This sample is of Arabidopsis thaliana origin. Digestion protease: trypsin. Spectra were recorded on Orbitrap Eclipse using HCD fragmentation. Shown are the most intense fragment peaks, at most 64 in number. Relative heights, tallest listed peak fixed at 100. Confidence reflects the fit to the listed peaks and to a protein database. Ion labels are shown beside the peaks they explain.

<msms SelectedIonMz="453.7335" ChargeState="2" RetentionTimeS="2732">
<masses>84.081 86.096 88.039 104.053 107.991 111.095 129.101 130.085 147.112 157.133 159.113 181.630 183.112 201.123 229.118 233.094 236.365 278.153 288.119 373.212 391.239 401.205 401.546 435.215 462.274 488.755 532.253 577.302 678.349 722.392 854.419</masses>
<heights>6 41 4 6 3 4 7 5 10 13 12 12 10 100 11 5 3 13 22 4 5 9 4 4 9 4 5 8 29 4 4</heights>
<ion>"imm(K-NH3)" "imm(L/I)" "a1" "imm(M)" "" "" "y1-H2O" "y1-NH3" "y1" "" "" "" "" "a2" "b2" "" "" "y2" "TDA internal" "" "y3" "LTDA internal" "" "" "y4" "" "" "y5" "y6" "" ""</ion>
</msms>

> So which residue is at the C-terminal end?
Lysine (K).

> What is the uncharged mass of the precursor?
The expression (m/z − 1.00728) × 2 evaluates to 905.452 Da.

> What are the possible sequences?
DLTDALMK
Assignment confidence: confident, 99%

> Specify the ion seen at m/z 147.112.
m/z: 147.112 | Ion: y1 | Description: the last residue (K), charge 1+

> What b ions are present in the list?
b2.